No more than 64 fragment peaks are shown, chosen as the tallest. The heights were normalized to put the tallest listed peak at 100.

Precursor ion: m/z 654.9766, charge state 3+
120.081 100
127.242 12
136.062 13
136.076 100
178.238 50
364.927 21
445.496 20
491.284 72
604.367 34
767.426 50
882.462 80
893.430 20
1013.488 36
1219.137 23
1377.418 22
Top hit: ENGPELYFMDYLASSVK (0.90)
PTMs: none; Calculated monoisotopic mass: 1961.9081 Da; Precursor mass error: -0.1 ppm; Explained intensity: 72%; Bonds covered: 5 of 16; Measured neutral mass: 1961.908 Da
Explained peaks:
120.081 imm F
136.076 imm Y
491.284 y5
604.367 y6
767.426 y7
882.462 y8
1013.488 y9

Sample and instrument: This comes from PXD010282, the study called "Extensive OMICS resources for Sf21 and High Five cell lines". The study's record names Spodoptera frugiperda and Trichoplusia ni. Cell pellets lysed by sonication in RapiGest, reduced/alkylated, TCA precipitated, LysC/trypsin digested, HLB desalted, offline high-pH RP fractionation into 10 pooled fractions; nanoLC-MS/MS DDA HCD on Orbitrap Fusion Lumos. Conditions of this sample: strain: High Five; material: cells; extract: tryptic peptides, high pH reversed-phase prefractionated; method: MaxQuant Andromeda peak list, HCD FTMS. Digestion of the proteins employed trypsin. Note that fragments of known charge are reported as if singly charged.